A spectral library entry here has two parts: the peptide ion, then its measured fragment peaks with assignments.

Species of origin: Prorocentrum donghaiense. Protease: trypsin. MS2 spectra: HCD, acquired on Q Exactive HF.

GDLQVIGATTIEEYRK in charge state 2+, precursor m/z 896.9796
{101.071, 15} imm. Q | {120.081, 7} | {129.102, 13} y1-H2O | {136.076, 7} imm. Y |
{147.113, 9} y1 | {175.119, 9} | {200.139, 11} int. QV-CO | {216.097, 10} |
{228.134, 12} int. QV | {240.133, 7} | {242.149, 56} int. LQ | {258.142, 7} a3 |
{272.124, 10} | {285.156, 11} | {286.139, 48} b3 | {303.166, 19} |
{341.218, 15} int. LQV | {357.219, 8} | {383.154, 18} | {385.207, 12} |
{396.186, 15} b4-H2O | {414.197, 41} b4 | {466.276, 16} y3 | {468.244, 18} |
{485.271, 13} a5 | {495.257, 7} b5-H2O | {496.239, 26} b5-NH3 | {513.266, 47} b5 |
{595.318, 10} y4 | {626.350, 8} b6 | {724.362, 11} y5 | {837.441, 8} y6 |
{854.475, 12} | {938.494, 14} y7 | {1039.527, 33} | {1110.577, 19} y9 |
{1152.584, 8} | {1167.599, 100} y10 | {1280.682, 75} y11 | {1379.747, 28} y12
Match probability: 99%

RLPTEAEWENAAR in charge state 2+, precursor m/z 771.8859
{110.071, 25} | {120.081, 28} | {129.102, 64} | {130.086, 19} |
{136.076, 39} | {141.102, 45} | {147.112, 33} | {157.108, 37} y1-H2O |
{158.092, 19} y1-NH3 | {159.091, 20} imm. W | {169.097, 48} | {173.128, 18} |
{175.119, 100} y1 | {183.149, 25} | {201.086, 25} | {211.143, 22} |
{225.171, 35} | {226.119, 46} | {270.191, 21} b2 | {276.157, 18} |
{282.181, 30} | {345.191, 22} | {431.235, 30} y4 | {486.291, 83} |
{597.330, 23} b5 | {598.292, 19} | {662.292, 30} | {746.359, 20} y6 |
{763.372, 32} parent-NH3²⁺ | {797.414, 30} b7 | {879.472, 21} | {881.411, 19} |
{882.414, 25} | {946.433, 21} y8 | {1068.477, 22} | {1079.483, 24} |
{1112.537, 20} b9 | {1169.531, 21} | {1273.581, 44} y11 | {1386.657, 21} y12
Match probability: 99%

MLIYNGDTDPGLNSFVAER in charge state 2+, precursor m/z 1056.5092
{120.081, 10} imm. F | {129.102, 21} | {136.076, 18} imm. Y | {143.118, 9} |
{147.113, 7} | {159.091, 16} | {175.119, 36} y1 | {185.128, 9} |
{217.136, 37} a2 | {242.149, 31} | {245.131, 67} b2 | {278.114, 8} int. YN |
{304.161, 7} y2 | {316.128, 11} | {327.239, 22} | {355.234, 14} |
{358.215, 24} b3 | {375.198, 15} y3 | {424.256, 9} | {474.267, 8} y4 |
{541.313, 10} | {546.288, 25} | {670.355, 10} | {708.367, 8} y6 |
{739.373, 8} | {757.389, 9} | {822.410, 11} y7 | {879.454, 10} |
{902.492, 21} | {1089.567, 91} y10 | {1114.572, 100} | {1204.598, 7} y11 |
{1242.667, 28} | {1305.648, 8} y12 | {1355.752, 11} | {1442.784, 19} |
{1477.691, 10} y14 | {1571.821, 11} | {1591.734, 10} y15 | {1757.905, 11}
Match probability: 99%

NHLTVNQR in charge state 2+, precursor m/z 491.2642
{110.071, 62} imm. H | {112.087, 3} imm. R-NH3 | {115.108, 4} | {129.102, 13} |
{136.076, 16} | {147.112, 5} | {166.061, 5} | {173.128, 4} |
{175.118, 25} y1 | {179.092, 6} | {184.074, 12} | {192.095, 3} |
{207.088, 13} | {218.057, 4} | {221.097, 3} | {223.155, 4} int. HL-CO |
{224.115, 7} a2 | {235.082, 100} b2-NH3 | {249.159, 15} | {251.149, 5} int. HL |
{252.109, 98} b2 | {286.148, 4} y2-NH3 | {304.382, 4} | {348.170, 5} |
{365.192, 17} b3 | {400.190, 4} y3-NH3 | {417.220, 6} y3 | {418.888, 3} |
{428.249, 11} int. LTVN | {449.220, 5} | {516.287, 14} y4 | {617.334, 78} y5 |
{712.411, 4} y6-H2O | {730.419, 87} y6 | {740.403, 5}
Match probability: 99%

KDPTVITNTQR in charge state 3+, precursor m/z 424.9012
{129.102, 39} | {160.079, 6} | {175.119, 40} y1 | {181.097, 20} int. PT-H2O |
{196.577, 4} | {199.108, 7} int. PT | {216.097, 9} int. TN | {219.926, 5} |
{244.129, 58} b2 | {280.165, 24} int. PTV-H2O | {286.150, 7} y2-NH3 | {296.124, 5} |
{298.175, 30} int. PTV | {304.375, 9} | {343.196, 47} | {395.192, 8} |
{404.225, 29} y3 | {413.201, 5} int. DPTV | {442.226, 5} b4 | {501.240, 11} y4-NH3 |
{518.268, 50} y4 | {541.296, 80} b5 | {575.298, 5} | {601.301, 9} y5-H2O |
{602.289, 23} y5-NH3 | {615.352, 6} | {619.315, 100} y5 | {654.387, 5} b6 |
{732.397, 7} y6
Match probability: 99%